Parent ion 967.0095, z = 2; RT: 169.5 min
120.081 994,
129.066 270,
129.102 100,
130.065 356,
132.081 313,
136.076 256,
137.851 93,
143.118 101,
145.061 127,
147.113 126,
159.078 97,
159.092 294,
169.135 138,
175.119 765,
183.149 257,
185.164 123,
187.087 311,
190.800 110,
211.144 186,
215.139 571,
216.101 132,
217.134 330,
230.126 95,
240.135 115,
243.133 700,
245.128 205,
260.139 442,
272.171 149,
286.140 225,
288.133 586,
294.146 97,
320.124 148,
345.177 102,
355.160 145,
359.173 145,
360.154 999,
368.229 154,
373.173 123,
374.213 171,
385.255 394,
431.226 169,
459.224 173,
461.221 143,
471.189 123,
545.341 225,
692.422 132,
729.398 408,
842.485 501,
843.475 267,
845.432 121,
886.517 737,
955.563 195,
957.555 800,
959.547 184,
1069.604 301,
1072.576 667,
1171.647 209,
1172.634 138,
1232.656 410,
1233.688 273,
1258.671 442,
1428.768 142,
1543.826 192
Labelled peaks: 175.119 = y1 +R, 374.213 = y3 +AQ, 729.398 = y7, 842.485 = y8 +I, 955.563 = y9 +I, 1069.604 = y10 +N, 1232.656 = y11 +Y, 243.133 = b2 +IE, 1428.768 = y13-H2O, 215.139 = a2, 360.154 = internal PFD, 459.224 = internal PFDV, 120.081 = imm. F, 136.076 = imm. Y
Rank 1: IEPFDVYNIIGNAIAQR
Confidence: 0.99
Modified residues: none | Molecular formula: C88H137N23O26 | Monoisotopic mass: 1932.0105 Da | Source protein: histidine kinase (rssA, B4EYZ4) | Residues: 311-327

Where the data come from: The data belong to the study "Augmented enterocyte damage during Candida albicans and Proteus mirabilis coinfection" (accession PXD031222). Organisms in this study: Candida albicans and Proteus mirabilis HI4320. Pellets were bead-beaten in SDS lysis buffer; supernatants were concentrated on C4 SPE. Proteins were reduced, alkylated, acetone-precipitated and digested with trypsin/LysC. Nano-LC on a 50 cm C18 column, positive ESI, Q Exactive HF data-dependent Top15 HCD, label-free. The sample: strain: HI4320; medium: KBM cell culture medium; treatment: none (unconditioned medium); time: 5 h. Proteins were digested with trypsin. The measurements were made on Q Exactive HF.